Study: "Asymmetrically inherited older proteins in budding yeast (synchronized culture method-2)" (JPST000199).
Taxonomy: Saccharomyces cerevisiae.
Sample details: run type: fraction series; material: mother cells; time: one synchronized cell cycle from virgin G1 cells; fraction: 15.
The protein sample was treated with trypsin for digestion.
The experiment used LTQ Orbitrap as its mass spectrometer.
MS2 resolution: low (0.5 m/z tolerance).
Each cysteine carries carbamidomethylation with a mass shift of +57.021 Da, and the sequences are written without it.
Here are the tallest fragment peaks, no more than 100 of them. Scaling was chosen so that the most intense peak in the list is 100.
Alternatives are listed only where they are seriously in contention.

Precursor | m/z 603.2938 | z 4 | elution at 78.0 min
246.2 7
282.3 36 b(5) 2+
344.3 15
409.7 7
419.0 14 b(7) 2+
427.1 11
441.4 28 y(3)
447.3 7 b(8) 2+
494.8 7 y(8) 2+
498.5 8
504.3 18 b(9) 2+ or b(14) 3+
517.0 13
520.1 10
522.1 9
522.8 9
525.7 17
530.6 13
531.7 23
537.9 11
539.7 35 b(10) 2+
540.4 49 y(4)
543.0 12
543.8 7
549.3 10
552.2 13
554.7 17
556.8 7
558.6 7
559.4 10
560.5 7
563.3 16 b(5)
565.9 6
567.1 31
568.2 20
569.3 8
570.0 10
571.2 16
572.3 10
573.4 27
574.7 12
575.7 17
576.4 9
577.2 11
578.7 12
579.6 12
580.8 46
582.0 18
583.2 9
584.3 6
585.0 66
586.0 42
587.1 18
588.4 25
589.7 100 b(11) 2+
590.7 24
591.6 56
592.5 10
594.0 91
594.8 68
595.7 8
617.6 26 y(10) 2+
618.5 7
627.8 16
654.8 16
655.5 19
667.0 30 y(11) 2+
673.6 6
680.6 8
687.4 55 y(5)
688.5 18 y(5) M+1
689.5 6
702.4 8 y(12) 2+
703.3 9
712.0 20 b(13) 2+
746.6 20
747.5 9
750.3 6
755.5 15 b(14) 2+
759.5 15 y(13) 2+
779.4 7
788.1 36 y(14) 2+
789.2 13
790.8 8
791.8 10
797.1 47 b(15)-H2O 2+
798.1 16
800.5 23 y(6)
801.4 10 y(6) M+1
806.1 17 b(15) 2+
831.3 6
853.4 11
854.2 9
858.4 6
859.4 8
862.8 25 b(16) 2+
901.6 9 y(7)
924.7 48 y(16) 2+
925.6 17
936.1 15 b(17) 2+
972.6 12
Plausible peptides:
1) HRGPDWSGNAVMNSTIFVHER - 99%
Modified residues: none
Molecular formula: C104H156N34O31S
Theoretical neutral mass: 2409.1396 Da
Precursor error: +2.7 ppm
Cleavages seen: 12 of 20
Source protein: Asparagine synthetase [glutamine-hydrolyzing] 2 (ASN2, P49090)
Position in protein: 29-49
Observed mass: 2409.146 Da
Order taken from the database: H1-D5, W6-S7, M12-N13, H19-R21